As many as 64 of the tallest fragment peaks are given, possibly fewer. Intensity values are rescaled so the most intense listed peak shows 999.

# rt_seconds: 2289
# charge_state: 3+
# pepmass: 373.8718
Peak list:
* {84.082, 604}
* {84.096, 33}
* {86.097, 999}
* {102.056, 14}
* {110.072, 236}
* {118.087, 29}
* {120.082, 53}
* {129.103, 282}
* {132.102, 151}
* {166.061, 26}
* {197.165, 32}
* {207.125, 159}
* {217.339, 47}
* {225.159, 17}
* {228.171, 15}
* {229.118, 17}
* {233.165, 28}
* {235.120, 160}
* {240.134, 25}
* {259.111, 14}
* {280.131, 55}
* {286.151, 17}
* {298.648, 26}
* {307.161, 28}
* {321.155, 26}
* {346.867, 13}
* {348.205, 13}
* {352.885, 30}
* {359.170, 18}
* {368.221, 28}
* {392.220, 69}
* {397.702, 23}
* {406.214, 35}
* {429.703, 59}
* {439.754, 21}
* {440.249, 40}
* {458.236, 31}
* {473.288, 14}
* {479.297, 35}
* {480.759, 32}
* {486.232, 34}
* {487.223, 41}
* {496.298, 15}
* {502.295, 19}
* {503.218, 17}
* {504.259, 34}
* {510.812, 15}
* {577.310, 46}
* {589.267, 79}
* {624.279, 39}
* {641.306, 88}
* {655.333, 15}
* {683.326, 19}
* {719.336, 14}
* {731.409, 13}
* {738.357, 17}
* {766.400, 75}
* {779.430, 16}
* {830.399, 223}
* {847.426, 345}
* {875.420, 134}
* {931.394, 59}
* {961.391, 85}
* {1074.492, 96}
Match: KM[+15.9949]LDHPHII
Conf.: 0.99
Alternatives: none found
Mods: oxidation on M2 | Mass error: +2.6 ppm | Bond coverage: 4 of 8 | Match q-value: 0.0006 | Protein match: Serine/threonine-protein kinase SIK2 (SIK2, Q9H0K1) | Residues: 72-80 | Species: Homo sapiens | Neutral mass: 1118.594 Da
Identified fragments: imm K-NH3 84.082, imm L/I 86.097, imm H 110.072, y1+ 132.102, b2-NH3+ 259.111, b5++ 321.155, internal PHI 348.205, b7-NH3++ 429.703, b4-CH4SO+ 440.249, y4+ 479.297, b4-H2O+ 486.232, b4-NH3+ 487.223, b5-CH4SO+ 577.310, b5-NH3+ 624.279, b5+ 641.306, b6+ 738.357, a7+ 847.426, b7+ 875.420

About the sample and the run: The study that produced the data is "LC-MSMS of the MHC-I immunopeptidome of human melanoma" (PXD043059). Derived from Homo sapiens. Conditions of this sample: extract: MHC class I immunoprecipitated peptides. There was no protease digestion in this experiment. The measurements were made on orbitrap.